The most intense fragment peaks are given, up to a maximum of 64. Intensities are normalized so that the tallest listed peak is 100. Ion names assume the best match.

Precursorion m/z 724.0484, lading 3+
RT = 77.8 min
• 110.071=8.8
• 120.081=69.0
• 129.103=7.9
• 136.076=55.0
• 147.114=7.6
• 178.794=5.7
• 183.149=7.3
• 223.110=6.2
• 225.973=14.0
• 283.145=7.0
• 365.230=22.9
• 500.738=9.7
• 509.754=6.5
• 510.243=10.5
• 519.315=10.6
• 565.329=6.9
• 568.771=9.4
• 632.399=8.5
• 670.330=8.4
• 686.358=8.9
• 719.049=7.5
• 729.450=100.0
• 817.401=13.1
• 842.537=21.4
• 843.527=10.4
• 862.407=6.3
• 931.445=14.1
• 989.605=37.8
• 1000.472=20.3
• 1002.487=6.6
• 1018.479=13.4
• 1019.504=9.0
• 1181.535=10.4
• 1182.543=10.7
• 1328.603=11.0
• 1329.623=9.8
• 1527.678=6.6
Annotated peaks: 110.071 immonium H | 120.081 immonium F | 129.103 y1-18 | 136.076 immonium Y | 147.114 y1 | 365.230 y7^2+ | 500.738 b9-18^2+ | 519.315 y5 | 632.399 y6 | 670.330 b6 | 729.450 y7 | 817.401 b7 | 842.537 y8 | 931.445 b8 | 989.605 y9 | 1000.472 b9-18 | 1018.479 b9 | 1181.535 b10 | 1182.543 b10 isotope | 1328.603 b11
Proposed peptides:
1. NTHLGFFNSYFLPLASTLK (0.99)
Modifications: none
Matched intensity: 77%
Bond coverage: 10 of 18
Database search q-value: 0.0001
Measured neutral mass: 2169.123 Da
Stretches of unproven order: N1-F6, A15-L18

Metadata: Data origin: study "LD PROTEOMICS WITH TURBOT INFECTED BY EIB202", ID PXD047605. Sampled organism(s): Scophthalmus maximus. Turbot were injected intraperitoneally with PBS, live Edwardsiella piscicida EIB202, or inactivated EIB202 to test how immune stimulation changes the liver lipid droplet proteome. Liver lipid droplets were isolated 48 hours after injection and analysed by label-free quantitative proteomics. Digestion was done with trypsin. The instrument in this experiment was Q Exactive HF; ions were fragmented by HCD.